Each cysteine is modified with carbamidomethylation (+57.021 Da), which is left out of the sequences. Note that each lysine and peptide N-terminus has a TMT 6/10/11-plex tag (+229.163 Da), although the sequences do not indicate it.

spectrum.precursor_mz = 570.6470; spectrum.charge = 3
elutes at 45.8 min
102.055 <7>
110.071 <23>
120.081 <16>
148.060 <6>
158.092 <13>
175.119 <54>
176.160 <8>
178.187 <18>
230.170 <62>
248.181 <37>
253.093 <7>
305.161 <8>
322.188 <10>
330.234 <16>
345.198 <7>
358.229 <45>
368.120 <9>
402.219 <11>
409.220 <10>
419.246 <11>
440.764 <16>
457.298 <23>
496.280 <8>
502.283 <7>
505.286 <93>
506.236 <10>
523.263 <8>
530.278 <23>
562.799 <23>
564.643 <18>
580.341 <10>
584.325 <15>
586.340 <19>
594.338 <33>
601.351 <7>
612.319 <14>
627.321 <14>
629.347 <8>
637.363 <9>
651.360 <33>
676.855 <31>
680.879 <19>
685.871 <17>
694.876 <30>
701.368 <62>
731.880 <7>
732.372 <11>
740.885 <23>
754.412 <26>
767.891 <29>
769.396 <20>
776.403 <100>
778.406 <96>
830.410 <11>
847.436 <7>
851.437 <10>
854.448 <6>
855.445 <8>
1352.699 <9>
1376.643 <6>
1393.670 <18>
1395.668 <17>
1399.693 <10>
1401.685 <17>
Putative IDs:
1. QVEDEKNSFR [high]
Modifications: only the fixed ones; Elemental formula: C68[13C]8H122N18[15N]2O24; Error: +2.4 ppm; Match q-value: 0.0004; Precursor neutral mass: 1708.919 Da; Residues whose order the peaks leave open: none
Peak assignments:
175.119: y1
322.188: y2
409.220: y3
523.263: y4
440.764: y5++
505.286: y6++
562.799: y7++
627.321: y8++
1352.699: y9
676.855: y9++
358.229: b1
457.298: b2
586.340: b3
701.368: b4
830.410: b5
594.338: b6++
651.360: b7++
694.876: b8++
158.092: y1-NH3
305.161: y2-NH3
506.236: y4-NH3
496.280: y6-H2O++
685.871: b8-H2O++
330.234: a1
564.643: parent-H2O+++
601.351: int. EKN
102.055: immonium E
120.081: immonium F
230.170: tag ion

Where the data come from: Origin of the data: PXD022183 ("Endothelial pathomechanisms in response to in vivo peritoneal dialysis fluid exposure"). The sample originates from Homo sapiens. Digestion protease: trypsin. Fragment spectra were generated by HCD and measured on Q Exactive.